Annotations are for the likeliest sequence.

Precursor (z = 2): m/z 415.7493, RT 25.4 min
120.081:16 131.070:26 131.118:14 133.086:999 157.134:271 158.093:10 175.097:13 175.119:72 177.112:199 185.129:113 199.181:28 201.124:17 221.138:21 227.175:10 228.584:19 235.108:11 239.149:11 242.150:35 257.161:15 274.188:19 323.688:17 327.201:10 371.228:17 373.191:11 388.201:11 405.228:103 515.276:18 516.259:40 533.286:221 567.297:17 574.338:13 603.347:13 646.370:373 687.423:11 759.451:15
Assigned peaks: {"y1": 175.119, "y2": 274.188, "y3": 405.228, "y4": 533.286, "y5": 646.370, "y5++": 323.688, "y6": 759.451, "b2": 185.129, "y1-NH3": 158.093, "y2-NH3": 257.161, "y3-NH3": 388.201, "y4-H2O": 515.276, "y4-NH3": 516.259, "a2": 157.134, "int(LL-CO)": 199.181, "int(LL)": 227.175, "int(LQ)": 242.150, "int(LQM)": 373.191}
Top hit: ALLQMVR, 0.90; alternatively AIIQMVR, 0.10
Mods: none
Formula: C36H67N11O9S
Matched intensity: 49%
Bond coverage: 6 of 6
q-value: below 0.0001
Precursor neutral mass: 829.484 Da
Order taken from the database: none

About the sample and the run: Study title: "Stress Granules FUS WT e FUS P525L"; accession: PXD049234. Taxonomy: Homo sapiens. Experimental condition: material: stress granule immunoprecipitate; genotype: FUS P525L; treatment: anti-GFP pull-down (GFP-G3BP1); stress: sodium arsenite 0.5 mM. The sample was digested using trypsin. Instrument used: Orbitrap Exploris 480. Fragmentation used: HCD.